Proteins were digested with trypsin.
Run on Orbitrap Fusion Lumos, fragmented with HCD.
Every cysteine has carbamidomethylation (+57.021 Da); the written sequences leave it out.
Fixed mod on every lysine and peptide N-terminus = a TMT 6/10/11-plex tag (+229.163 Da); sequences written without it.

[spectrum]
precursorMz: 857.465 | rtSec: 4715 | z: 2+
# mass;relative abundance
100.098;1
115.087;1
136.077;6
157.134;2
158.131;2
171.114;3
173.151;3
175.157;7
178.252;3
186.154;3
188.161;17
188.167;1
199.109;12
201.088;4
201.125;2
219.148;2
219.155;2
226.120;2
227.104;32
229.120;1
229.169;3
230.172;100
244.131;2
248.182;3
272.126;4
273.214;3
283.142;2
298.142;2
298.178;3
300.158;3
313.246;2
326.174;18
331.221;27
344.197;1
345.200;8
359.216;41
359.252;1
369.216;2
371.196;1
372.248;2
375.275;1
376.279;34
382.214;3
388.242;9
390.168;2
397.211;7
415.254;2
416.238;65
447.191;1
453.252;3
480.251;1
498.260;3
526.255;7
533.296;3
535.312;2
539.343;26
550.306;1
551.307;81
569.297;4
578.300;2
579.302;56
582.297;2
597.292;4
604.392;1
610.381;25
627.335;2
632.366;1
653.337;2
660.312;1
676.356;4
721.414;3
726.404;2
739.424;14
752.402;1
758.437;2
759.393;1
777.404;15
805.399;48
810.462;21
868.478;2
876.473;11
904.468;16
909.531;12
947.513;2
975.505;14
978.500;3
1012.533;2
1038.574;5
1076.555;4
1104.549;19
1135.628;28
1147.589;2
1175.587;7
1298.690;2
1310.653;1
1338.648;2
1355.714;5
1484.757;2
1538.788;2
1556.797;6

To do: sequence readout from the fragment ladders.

The precursor ion at m/z 857.465 carries charge 2+, so its neutral mass is 1712.915 Da.

Start at 19.018 (water plus a proton) and follow the y series from the C-terminus:
y1 376.279: +357.261 = K(+229.16)
y2 539.343: +163.064 = Y
y3 610.381: +71.038 = A
y4 739.424: +129.043 = E
y5 810.462: +71.038 = A
y6 909.531: +99.069 = V
y7 1038.574: +129.043 = E
y8 1135.628: +97.054 = P
y9 1298.690: +163.062 = Y
y10 1355.714: +57.024 = G
Whole peptide (MH+) minus the last y ion: 358.21 = E with the terminal +229.16

b-ion series, N-terminus onward, starting at 1.007 (a proton):
b1 359.216: +358.209 = E with the terminal +229.16
b2 416.238: +57.022 = G
b3 579.302: +163.064 = Y
b4 676.356: +97.054 = P
b5 805.399: +129.043 = E
b6 904.468: +99.069 = V
b7 975.505: +71.037 = A
b8 1104.549: +129.044 = E
b9 1175.587: +71.038 = A
b10 1338.648: +163.061 = Y
From the final b ion to the full peptide (MH+, water subtracted): 357.26 = K(+229.16)

The matched peptide is EGYPEVAEAYK, calculated mass 1712.903 Da.

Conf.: secure, 99%
What each peak is: [(136.077, "imm(Y)"), (171.114, "int. VA"), (199.109, "int. PE-CO"), (201.088, "int. AE"), (201.125, "int. EV-CO"), (227.104, "int. PE"), (229.120, "int. EV"), (230.172, "whole tag"), (272.126, "int. AEA"), (300.158, "int. EVA"), (326.174, "int. PEV"), (331.221, "a1"), (359.216, "b1"), (359.252, "y1-NH3"), (371.196, "int. VAEA"), (376.279, "y1"), (388.242, "a2"), (390.168, "int. YPE"), (397.211, "int. PEVA"), (416.238, "b2"), (447.191, "int. GYPE"), (526.255, "int. PEVAE"), (539.343, "y2"), (551.307, "a3"), (579.302, "b3"), (597.292, "int. PEVAEA"), (610.381, "y3"), (676.356, "b4"), (721.414, "y4-H2O"), (739.424, "y4"), (777.404, "a5"), (805.399, "b5"), (810.462, "y5"), (876.473, "a6"), (904.468, "b6"), (909.531, "y6"), (947.513, "a7"), (975.505, "b7"), (1038.574, "y7"), (1076.555, "a8"), (1104.549, "b8"), (1135.628, "y8"), (1147.589, "a9"), (1175.587, "b9"), (1298.690, "y9"), (1310.653, "a10"), (1338.648, "b10"), (1355.714, "y10")]